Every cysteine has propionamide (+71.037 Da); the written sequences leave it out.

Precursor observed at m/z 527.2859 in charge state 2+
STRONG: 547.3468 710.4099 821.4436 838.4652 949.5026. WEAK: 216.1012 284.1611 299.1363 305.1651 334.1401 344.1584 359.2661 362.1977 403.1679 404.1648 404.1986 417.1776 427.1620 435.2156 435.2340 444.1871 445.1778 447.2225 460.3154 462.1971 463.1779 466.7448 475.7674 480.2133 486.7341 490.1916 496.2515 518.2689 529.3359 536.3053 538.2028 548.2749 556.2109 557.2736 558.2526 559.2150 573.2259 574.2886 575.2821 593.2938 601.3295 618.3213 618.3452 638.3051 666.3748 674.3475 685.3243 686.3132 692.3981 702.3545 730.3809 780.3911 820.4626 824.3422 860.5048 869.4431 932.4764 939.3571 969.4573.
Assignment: SQQYSTIVK
Confidence: 99%
Elemental formula: C46H76N12O16
Theoretical neutral mass: 1052.5502 Da
Intensity explained: 49%
Bonds covered: 5 of 8
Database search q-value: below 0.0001
Precursor neutral mass: 1052.557 Da
Termini: one end was not made by the enzyme
Order not fixed by the main ion series: S1-Q2, I7-K9
Interpreted peaks: b2 at 216.1012, b3 at 344.1584, y3 at 359.2661, y4 at 460.3154, int QYST at 480.2133, b4-NH3 at 490.1916, y5-H2O at 529.3359, y5 at 547.3468, y6-H2O at 692.3981, y6 at 710.4099, y7-H2O at 820.4626, y7-NH3 at 821.4436, y7 at 838.4652, y8-NH3 at 949.5026

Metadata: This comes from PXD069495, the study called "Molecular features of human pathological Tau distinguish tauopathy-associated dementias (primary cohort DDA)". Origin (species): Homo sapiens. Sample details: material: cerebral cortex; clinical group: chronic traumatic encephalopathy; extract: sarkosyl-insoluble fraction. Enzymatic digestion was performed using trypsin. The instrument in this experiment was timsTOF Pro.